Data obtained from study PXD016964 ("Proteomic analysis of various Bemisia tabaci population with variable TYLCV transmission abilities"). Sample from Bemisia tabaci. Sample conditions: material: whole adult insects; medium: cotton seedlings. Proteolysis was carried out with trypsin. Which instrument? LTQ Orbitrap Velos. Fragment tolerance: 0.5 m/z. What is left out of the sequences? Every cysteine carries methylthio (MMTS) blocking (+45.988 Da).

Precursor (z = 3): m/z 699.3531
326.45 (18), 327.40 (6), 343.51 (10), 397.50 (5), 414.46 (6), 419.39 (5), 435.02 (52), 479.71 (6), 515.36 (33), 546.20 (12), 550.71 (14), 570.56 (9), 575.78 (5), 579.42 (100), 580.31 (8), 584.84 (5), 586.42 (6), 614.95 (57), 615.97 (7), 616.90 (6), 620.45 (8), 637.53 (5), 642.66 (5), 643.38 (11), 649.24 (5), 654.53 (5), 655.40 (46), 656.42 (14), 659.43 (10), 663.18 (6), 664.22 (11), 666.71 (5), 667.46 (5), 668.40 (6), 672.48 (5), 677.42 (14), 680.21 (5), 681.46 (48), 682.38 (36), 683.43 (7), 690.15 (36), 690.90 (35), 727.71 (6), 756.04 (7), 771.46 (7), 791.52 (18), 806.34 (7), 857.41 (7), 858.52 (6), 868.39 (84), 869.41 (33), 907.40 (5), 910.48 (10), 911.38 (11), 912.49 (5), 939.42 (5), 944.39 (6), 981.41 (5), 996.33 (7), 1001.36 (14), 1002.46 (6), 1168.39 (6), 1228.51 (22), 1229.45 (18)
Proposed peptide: LASM[Oxidation]PSGGAVAAAGAPAGGAPAAEK (90%)
Chemical formula: C88H146N26O31S; Theoretical neutral mass: 2095.0368 Da; Error: +0.3 ppm; Protein: Large ribosomal subunit protein P2 (BEMITA_LOCUS4854, A0A9P0EZK1); Residues: 61-85; Taxon: Bemisia tabaci; Precursor neutral mass: 2095.037 Da
Peak annotations: 435.02 (y10(2+)) | 515.36 (y5 or b12(2+)) | 550.71 (b13(2+)) | 579.42 (b14(2+)) | 586.42 (y6) | 614.95 (b15(2+)) | 643.38 (y7) | 681.46 (y17-18(2+)) | 690.15 (y17(2+) or b17-18(2+)) | 756.04 (b19(2+)) | 771.46 (y9) | 868.39 (y10) | 869.41 (y10 M+1) | 911.38 (b23(2+)) | 939.42 (y11) | 1228.51 (b15) | 1229.45 (b15 M+1)